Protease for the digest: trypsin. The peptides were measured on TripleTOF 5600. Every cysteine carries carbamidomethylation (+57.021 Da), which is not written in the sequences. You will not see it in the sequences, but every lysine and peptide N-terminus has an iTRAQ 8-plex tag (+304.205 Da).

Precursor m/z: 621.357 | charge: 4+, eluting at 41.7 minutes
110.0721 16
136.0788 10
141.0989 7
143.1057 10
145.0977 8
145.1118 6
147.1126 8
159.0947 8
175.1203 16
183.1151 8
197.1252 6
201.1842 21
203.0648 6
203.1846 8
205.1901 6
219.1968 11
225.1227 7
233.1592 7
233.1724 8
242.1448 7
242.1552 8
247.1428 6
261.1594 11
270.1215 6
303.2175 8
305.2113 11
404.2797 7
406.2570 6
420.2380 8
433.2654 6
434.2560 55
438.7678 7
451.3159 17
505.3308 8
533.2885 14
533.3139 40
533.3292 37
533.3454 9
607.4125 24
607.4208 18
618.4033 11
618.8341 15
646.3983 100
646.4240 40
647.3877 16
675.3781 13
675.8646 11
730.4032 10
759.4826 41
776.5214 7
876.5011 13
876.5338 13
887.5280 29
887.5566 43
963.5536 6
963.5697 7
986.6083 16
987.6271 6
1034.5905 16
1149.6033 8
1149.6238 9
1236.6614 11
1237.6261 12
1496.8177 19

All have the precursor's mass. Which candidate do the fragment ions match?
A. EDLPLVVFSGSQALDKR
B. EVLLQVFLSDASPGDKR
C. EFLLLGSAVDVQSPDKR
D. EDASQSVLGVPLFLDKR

The answer is B. Per candidate, the matched b and y ions number 3 for A, 17 for B, 4 for C and 4 for D.

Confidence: 0.99
Annotated peaks:
646.40	b3
434.26	b1
887.56	b5
759.48	b4
533.33	b2
1496.82	y11
607.42	y2
1034.59	y7
175.12	y1
986.61	b6
618.83	y9++
876.53	y5
675.38	y10++
1236.66	y9
261.16	int. FL
618.40	a3
1149.62	y8
505.33	a2
438.77	y5++
406.26	a1
963.55	y6